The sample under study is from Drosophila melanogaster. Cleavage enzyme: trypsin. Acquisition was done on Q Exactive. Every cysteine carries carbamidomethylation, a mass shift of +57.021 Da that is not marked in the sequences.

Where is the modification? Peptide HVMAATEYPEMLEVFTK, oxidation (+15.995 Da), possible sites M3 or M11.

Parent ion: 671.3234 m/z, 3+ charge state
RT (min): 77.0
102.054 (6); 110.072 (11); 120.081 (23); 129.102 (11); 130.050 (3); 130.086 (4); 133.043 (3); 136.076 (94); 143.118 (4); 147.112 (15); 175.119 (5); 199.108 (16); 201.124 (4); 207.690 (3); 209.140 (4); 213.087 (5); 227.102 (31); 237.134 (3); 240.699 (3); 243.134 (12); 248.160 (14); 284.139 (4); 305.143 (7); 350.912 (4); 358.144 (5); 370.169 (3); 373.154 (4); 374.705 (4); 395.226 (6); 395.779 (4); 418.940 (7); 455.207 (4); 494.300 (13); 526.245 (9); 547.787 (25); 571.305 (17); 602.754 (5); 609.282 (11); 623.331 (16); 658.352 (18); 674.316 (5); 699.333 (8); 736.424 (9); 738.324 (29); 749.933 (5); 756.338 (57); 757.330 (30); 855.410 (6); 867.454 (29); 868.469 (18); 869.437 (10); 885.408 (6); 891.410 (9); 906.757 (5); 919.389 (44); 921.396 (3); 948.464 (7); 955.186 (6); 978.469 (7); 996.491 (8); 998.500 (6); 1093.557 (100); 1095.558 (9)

Answer: M3 (HVM[Oxidation]AATEYPEMLEVFTK). b7 at 756.338, b8 at 919.389 and y9 at 1093.557 can be explained by M3 but not by M11.

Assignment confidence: 99%
Ion assignments: 1093.557 is y9, 136.076 is Y immonium, 756.338 is b7, 919.389 is b8, 227.102 is PE internal, 867.454 is y7, 738.324 is b7-H2O, 120.081 is F immonium, 199.108 is PE-CO internal, 623.331 is y5, 147.112 is y1, 248.160 is y2, 494.300 is y4, 243.134 is LE internal, 129.102 is y1-H2O, 609.282 is b6-H2O, 110.072 is H immonium, 736.424 is y6, 526.245 is b5, 699.333 is PEMLEV internal, 996.491 is y8, 305.143 is b6-H2O²⁺, 102.054 is E immonium, 395.226 is y3, 358.144 is PEM internal, 130.086 is y1-NH3, 455.207 is b4, 209.140 is a2, 237.134 is b2